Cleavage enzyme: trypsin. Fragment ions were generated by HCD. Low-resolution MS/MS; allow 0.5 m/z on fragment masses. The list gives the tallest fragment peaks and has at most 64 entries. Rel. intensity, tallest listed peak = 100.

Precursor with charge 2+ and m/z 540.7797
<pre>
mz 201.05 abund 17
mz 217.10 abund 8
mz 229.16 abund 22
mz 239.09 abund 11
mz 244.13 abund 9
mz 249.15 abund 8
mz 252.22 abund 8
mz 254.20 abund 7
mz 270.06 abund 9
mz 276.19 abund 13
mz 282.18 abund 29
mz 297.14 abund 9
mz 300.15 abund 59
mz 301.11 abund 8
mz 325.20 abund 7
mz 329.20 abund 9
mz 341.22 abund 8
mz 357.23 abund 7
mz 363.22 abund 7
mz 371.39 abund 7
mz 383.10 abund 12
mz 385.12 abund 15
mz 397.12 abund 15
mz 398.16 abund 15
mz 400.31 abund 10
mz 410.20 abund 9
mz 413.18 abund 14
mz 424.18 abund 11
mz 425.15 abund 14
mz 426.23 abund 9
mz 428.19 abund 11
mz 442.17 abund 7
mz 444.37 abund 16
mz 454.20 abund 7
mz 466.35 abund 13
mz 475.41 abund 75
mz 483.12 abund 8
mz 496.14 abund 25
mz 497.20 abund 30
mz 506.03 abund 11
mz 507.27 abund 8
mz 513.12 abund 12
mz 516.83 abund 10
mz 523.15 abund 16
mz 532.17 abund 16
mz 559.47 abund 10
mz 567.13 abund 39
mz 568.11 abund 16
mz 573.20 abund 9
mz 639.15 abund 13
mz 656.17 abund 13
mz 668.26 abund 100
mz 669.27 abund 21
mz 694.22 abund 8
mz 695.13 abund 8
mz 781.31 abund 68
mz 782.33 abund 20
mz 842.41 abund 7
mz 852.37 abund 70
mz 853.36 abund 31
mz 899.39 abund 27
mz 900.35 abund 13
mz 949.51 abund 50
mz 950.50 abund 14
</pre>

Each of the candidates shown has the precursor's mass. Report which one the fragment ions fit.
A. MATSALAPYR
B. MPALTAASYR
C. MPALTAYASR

B; MPALTAASYR. Matches (b and y ions) = 3 for A, 12 for B and 10 for C.

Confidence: almost certain, 99%
Peak assignments: 201.05 = a2 | 229.16 = b2 | 300.15 = b3 | 385.12 = a4 | 413.18 = b4 | 425.15 = y3 | 475.41 = y9++ | 496.14 = y4 | 567.13 = y5 | 568.11 = y5 M+1 | 668.26 = y6 | 669.27 = y6 M+1 | 781.31 = y7 | 782.33 = y7 M+1 | 852.37 = y8 | 853.36 = y8 M+1 | 949.51 = y9 | 950.50 = y9 M+1